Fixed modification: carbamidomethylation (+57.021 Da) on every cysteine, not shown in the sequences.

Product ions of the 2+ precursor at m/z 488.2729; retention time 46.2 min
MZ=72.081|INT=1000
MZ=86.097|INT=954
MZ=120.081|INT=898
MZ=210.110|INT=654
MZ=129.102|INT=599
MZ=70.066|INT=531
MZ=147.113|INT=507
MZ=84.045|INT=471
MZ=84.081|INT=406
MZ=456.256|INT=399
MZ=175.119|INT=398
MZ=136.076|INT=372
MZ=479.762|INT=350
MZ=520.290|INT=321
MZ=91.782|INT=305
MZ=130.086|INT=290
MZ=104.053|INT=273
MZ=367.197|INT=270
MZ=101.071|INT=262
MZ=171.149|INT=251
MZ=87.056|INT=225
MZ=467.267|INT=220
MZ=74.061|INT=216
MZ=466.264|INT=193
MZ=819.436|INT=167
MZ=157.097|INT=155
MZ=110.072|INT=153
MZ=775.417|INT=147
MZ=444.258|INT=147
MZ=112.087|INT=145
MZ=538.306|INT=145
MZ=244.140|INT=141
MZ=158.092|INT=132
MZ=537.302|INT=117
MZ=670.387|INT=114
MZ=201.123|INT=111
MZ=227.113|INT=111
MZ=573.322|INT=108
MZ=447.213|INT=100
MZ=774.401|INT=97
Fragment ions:
74.061	immonium T
86.097	immonium L/I
104.053	immonium M
112.087	immonium R-17
158.092	y1-17
175.119	y1
456.256	b4
479.762	precursor-17^2
520.290	y4
670.387	b6
819.436	y7
Suggested sequence: RALDLTMR (almost certain)
PTMs: none
Chemical formula: C40H74N14O12S
Intensity explained: 28%
Bonds covered: 4 of 7
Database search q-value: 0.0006

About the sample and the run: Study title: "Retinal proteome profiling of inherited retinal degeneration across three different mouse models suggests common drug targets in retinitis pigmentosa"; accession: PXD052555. organism=Mus musculus. Frozen retinas ground in liquid nitrogen, lysed in SDC buffer, reduced with TCEP, alkylated with chloroacetamide, digested with Lys-C and trypsin, desalted on C18; label-free DDA LC-MS/MS on Q Exactive, MaxQuant/MaxLFQ quantification. The sample: material: retina; genotype: wild type; health: healthy; time: postnatal day 38; setting: dark rearing to postnatal day 28, then cyclic light rearing for 9 days; sex: female. Enzymatic digestion was performed using trypsin. Note that the data were acquired on Q Exactive with HCD fragmentation.